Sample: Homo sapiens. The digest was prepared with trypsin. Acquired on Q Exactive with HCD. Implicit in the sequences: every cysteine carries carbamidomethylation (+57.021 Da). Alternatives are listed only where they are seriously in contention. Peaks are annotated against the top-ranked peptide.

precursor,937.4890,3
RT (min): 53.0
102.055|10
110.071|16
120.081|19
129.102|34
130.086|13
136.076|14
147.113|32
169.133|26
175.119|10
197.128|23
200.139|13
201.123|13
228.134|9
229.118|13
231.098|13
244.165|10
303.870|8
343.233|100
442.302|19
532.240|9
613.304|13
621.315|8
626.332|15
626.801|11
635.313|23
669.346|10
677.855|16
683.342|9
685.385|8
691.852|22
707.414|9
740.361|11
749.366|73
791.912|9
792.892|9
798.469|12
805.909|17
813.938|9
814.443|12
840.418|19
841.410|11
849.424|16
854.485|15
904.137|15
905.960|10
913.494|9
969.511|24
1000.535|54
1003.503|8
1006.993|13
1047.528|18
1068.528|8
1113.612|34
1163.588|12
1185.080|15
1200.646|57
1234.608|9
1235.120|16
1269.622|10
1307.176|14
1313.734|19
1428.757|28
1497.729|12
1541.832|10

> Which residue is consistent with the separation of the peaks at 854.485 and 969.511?
gap=115.026; residue=aspartate (D); residue mass=115.027

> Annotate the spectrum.
147.113 is y1 +K; 343.233 is y3 +PV; 442.302 is y4 +V; 685.385 is y6 +NE; 798.469 is y7 +L; 913.494 is y8 +D; 1000.535 is y9 +S; 1113.612 is y10 +L; 1200.646 is y11 +S; 1313.734 is y12 +L; 1428.757 is y13 +D; 1541.832 is y14 +L; 613.304 is b6; 854.485 is b8 +KL; 969.511 is b9 +D; 1269.622 is b12 +GNE; 635.313 is b12++; 691.852 is b13++ +L; 1497.729 is b14 +D; 749.366 is b14++; 805.909 is b15++ +L; 849.424 is b16++ +S; 905.960 is b17++ +L; 1006.993 is b19++ +SD; 1185.080 is b22++ +LNE; 1234.608 is b23++ +V; 129.102 is y1-H2O; 130.086 is y1-NH3; 626.801 is b12-NH3++; 683.342 is b13-NH3++; 740.361 is b14-H2O++; 840.418 is b16-H2O++; 169.133 is internal VP-CO; 197.128 is internal VP; 200.139 is internal NL-CO; 201.123 is internal LS; 228.134 is internal NL; 229.118 is internal LD; 102.055 is E immonium; 1235.120 is b23++ isotope

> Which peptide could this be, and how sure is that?
#1 GGNLRDKLDGNELDLSLSDLNEVPVK 0.99